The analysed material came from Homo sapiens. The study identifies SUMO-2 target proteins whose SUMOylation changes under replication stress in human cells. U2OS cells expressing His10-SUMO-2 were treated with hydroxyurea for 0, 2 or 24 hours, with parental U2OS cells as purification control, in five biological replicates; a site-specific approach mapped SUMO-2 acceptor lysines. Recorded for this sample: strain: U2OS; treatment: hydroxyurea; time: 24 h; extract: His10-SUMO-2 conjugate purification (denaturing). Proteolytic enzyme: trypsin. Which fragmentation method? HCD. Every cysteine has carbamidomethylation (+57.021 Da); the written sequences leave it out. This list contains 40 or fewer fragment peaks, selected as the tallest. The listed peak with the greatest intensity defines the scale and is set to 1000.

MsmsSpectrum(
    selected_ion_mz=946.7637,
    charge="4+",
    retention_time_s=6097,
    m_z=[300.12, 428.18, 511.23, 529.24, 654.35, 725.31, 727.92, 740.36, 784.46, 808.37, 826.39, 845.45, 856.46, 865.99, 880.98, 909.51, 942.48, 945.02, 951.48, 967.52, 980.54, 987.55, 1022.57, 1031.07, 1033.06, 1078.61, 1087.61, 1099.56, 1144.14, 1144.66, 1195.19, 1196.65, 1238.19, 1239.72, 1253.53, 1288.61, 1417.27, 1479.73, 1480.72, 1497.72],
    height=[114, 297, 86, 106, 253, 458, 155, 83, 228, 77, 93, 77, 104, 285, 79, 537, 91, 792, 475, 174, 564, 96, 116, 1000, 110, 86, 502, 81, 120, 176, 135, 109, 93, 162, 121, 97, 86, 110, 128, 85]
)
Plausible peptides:
  LLPSDQPAEPNFSTLLTAASYLQLPELAALCRRK (prob. 90%)
Modified residues: only the fixed ones
Formula: C169H275N45O51S
Mass error: +6.0 ppm
Matched intensity: 68%
Bond coverage: 12 of 33
Source protein: Hypermethylated in cancer 2 protein (HIC2, Q96JB3)
Organism: Homo sapiens
Neutral mass: 3783.026 Da
Explained peaks:
| m/z | ion |
|---|---|
| 300.12 | int(PSD) |
| 428.18 | int(PSDQ) |
| 654.35 | b6 |
| 727.92 | y12^2 |
| 784.46 | y13^2 |
| 865.99 | y14^2 |
| 909.51 | y15^2 |
| 945.02 | y16^2 |
| 951.48 | b9 |
| 980.54 | y17^2 |
| 1031.07 | y18^2 |
| 1078.61 | y19-H2O^2 |
| 1087.61 | y19^2 |
| 1144.14 | y20^2 |
| 1196.65 | y10-NH3 |
| 1238.19 | y22^2 |
| 1417.27 | y25^2 |
| 1497.72 | b14 |